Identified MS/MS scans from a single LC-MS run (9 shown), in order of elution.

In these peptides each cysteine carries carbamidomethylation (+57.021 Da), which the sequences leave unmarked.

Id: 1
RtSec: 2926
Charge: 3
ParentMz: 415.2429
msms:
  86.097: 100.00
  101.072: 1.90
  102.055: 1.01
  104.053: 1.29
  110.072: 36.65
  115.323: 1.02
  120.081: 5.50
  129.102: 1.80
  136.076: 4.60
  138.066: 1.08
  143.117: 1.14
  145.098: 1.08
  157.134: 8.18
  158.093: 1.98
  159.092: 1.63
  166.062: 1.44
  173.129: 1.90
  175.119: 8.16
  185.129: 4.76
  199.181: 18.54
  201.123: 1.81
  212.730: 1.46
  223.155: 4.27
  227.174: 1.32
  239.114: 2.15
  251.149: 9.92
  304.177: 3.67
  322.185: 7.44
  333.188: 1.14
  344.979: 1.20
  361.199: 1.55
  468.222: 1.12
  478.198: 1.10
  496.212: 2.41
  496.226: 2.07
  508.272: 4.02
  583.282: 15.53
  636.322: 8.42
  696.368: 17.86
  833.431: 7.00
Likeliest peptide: IIAIHLSYASR 0.99
Chemical formula: C57H94N16O15 | Precursor mass error: -1.3 ppm
Interpreted peaks: 86.097 = immonium L/I | 110.072 = immonium H | 199.181 = a(2) | 696.368 = y(6) | 583.282 = y(5) | 251.149 = internal IH | 157.134 = internal IA-CO | 175.119 = y(1) | 322.185 = internal AIH | 833.431 = y(7) | 185.129 = internal IA | 136.076 = immonium Y | 223.155 = internal IH-CO | 158.093 = y(1)-NH3 | 173.129 = internal LS-CO | 201.123 = internal LS | 227.174 = b(2) | 333.188 = y(3)

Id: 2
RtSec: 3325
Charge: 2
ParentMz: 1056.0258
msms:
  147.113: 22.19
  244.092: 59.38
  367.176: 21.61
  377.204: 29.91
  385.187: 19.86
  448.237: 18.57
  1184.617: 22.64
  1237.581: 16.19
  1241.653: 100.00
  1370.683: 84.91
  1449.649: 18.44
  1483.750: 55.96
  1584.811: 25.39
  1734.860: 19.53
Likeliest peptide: ENPWTIEGPGRPDTIATEK 0.99
Chemical formula: C92H143N25O32 | Precursor mass error: +1.9 ppm
Interpreted peaks: 1241.653 = y(12) | 1370.683 = y(13) | 244.092 = b(2) | 1483.750 = y(14) | 377.204 = y(3) | 1584.811 = y(15) | 1184.617 = y(11) | 147.113 = y(1) | 367.176 = internal PWT-H2O | 385.187 = internal PWT | 1734.860 = b(16) | 448.237 = y(4) | 1449.649 = b(13) | 1237.581 = b(11)

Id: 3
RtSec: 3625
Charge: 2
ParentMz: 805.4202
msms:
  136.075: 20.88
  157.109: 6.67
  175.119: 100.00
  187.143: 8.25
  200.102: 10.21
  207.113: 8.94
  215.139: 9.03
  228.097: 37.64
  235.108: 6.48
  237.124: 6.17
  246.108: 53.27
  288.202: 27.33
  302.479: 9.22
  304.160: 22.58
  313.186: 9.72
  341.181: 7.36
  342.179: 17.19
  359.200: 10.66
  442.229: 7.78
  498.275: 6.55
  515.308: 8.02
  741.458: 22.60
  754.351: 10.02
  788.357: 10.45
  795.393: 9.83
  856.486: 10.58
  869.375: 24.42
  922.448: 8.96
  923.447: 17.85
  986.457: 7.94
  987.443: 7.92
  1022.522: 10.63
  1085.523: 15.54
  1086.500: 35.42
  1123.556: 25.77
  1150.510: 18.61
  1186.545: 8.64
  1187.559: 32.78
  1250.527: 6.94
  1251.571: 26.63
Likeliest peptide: RAYTFDDIAVVPSR 0.90
Chemical formula: C72H112N20O22 | Precursor mass error: -0.1 ppm
Interpreted peaks: 175.119 = y(1) | 869.375 = b(7) | 741.458 = y(7) | 136.075 = immonium Y | 342.179 = y(3)-NH3 | 359.200 = y(3) | 856.486 = y(8) | 754.351 = b(6) | 157.109 = y(1)-H2O

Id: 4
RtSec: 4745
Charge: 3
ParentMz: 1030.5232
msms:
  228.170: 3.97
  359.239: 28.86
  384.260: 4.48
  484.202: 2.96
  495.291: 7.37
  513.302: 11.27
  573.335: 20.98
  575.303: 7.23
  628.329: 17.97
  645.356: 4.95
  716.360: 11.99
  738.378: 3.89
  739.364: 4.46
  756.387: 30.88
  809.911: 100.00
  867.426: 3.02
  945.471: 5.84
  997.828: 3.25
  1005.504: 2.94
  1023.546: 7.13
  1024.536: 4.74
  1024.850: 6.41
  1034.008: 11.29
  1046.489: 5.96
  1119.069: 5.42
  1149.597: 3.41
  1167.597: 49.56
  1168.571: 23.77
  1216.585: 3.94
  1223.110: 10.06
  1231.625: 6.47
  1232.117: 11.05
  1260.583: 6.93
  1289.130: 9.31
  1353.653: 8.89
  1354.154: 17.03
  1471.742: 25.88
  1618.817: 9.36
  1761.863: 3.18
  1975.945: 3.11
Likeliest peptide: VGVKEDQPGLGYLDPVTGDRTGFDVDIAR 0.90
Chemical formula: C135H213N37O46 | Precursor mass error: +0.4 ppm
Interpreted peaks: 809.911 = y(15)++ | 1167.597 = y(22)++ | 756.387 = b(7) | 359.239 = y(3) | 1471.742 = b(14) | 573.335 = y(5) | 628.329 = b(6) | 1354.154 = y(25)++ 13C | 1034.008 = y(19)++ | 513.302 = b(5) | 1232.117 = y(23)++ 13C | 1223.110 = y(23)-NH3++ | 1618.817 = y(15) | 1289.130 = y(24)++ | 1353.653 = y(25)++ | 495.291 = b(5)-H2O | 575.303 = y(10)++ | 1023.546 = b(10) | 1231.625 = y(23)++ | 1024.850 = parent-NH3+++ | 945.471 = y(26)+++ | 1119.069 = y(21)++ | 384.260 = b(4) | 739.364 = b(7)-NH3 | 228.170 = a(3) | 738.378 = b(7)-H2O | 1149.597 = y(10) | 867.426 = y(16)++ | 1005.504 = y(18)++

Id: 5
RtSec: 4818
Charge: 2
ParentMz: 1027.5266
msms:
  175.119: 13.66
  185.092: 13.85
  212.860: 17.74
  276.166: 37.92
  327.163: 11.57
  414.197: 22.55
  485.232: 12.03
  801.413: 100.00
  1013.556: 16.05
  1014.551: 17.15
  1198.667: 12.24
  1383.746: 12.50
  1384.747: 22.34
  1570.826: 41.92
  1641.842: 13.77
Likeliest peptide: SPSAAAGEGEALLVPVVDDTR 0.90
Chemical formula: C87H144N24O33 | Precursor mass error: +2.9 ppm
Interpreted peaks: 801.413 = y(7) | 276.166 = y(2) | 414.197 = b(5) | 1014.551 = y(9) 13C | 1013.556 = y(9) | 185.092 = b(2) | 175.119 = y(1) | 1383.746 = y(13) | 485.232 = b(6) | 327.163 = internal PSAA

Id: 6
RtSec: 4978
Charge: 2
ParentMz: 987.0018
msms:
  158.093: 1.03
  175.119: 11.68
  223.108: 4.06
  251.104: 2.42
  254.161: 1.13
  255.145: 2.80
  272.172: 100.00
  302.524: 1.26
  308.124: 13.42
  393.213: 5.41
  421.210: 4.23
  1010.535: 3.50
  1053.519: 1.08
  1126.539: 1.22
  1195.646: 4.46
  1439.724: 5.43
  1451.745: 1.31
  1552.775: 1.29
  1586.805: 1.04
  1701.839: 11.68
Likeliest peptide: SYGLIDEGKYTFLVDPR 0.99
Chemical formula: C91H137N21O28 | Precursor mass error: -2.6 ppm
Interpreted peaks: 272.172 = y(2) | 308.124 = b(3) | 1701.839 = b(15) | 175.119 = y(1) | 1439.724 = y(12) | 393.213 = a(4) | 1195.646 = y(10) | 421.210 = b(4) | 223.108 = a(2) | 1010.535 = y(8) | 255.145 = y(2)-NH3 | 251.104 = b(2) | 1552.775 = y(13) | 1126.539 = b(10) | 254.161 = y(2)-H2O | 1586.805 = b(14) | 158.093 = y(1)-NH3

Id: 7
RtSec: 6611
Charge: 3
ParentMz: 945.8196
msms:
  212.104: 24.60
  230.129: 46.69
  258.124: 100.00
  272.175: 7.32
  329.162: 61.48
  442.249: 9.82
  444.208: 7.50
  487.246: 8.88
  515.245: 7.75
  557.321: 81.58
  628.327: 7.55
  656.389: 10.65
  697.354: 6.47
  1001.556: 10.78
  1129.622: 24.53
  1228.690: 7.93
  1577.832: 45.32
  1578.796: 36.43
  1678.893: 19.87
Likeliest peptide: AWAWLNASSAVTPDHVQTMLVPVWR 0.90
Chemical formula: C131H195N35O34S | Precursor mass error: +1.5 ppm
Interpreted peaks: 258.124 = b(2) | 557.321 = y(4) | 329.162 = b(3) | 230.129 = a(2) | 1577.832 = y(13) | 1129.622 = y(9) | 1678.893 = y(14) | 1001.556 = y(8) | 656.389 = y(5) | 442.249 = y(7)-NH3++ | 487.246 = a(4) | 1228.690 = y(10) | 515.245 = b(4) | 628.327 = b(5) | 444.208 = internal WAW

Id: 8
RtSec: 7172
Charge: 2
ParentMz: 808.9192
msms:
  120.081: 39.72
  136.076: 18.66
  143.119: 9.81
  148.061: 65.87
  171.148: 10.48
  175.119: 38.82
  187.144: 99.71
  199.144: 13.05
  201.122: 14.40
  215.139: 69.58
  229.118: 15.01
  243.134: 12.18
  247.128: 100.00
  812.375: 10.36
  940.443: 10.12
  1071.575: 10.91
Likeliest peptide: TILDSVQSNLEAVVE 0.90
Chemical formula: C69H117N17O27 | Precursor mass error: -4.1 ppm
Interpreted peaks: 247.128 = y(2) | 187.144 = a(2) | 215.139 = b(2) | 148.061 = y(1) | 229.118 = y(2)-H2O | 199.144 = internal VV | 243.134 = internal LE | 1071.575 = b(10) | 171.148 = internal VV-CO

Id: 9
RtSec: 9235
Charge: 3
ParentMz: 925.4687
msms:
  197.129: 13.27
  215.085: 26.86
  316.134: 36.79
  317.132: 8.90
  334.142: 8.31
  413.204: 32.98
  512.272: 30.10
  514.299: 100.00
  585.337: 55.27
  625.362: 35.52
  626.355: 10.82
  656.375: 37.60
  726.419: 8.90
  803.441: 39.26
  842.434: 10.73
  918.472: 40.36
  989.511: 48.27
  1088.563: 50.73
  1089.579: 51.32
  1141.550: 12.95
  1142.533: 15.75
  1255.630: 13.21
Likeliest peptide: PVTDVITDADNLTMTVVADFAAPIER 0.90
Chemical formula: C121H196N30O42S | Precursor mass error: -0.1 ppm
Interpreted peaks: 514.299 = y(4) | 585.337 = y(5) | 1088.563 = y(10) | 989.511 = y(9) | 918.472 = y(8) | 803.441 = y(7) | 656.375 = y(6) | 316.134 = internal TMT-H2O | 625.362 = b(6) | 413.204 = b(4) | 512.272 = b(5) | 197.129 = b(2) | 1141.550 = b(11) | 334.142 = internal TMT

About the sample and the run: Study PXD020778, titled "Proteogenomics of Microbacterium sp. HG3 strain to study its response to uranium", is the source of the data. Sample origin: Microbacterium sp. The study examines the proteome of Microbacterium sp. HG3 exposed to 10 µM uranyl nitrate compared with unexposed control cultures. Samples were taken 30 min, 4 h and 24 h after exposure, and spectra were searched against a protein database derived from the strain's complete genome. Conditions of this sample: strain: HG3. Peptides were produced with trypsin as the protease. Mass spectrometer used: Q Exactive HF.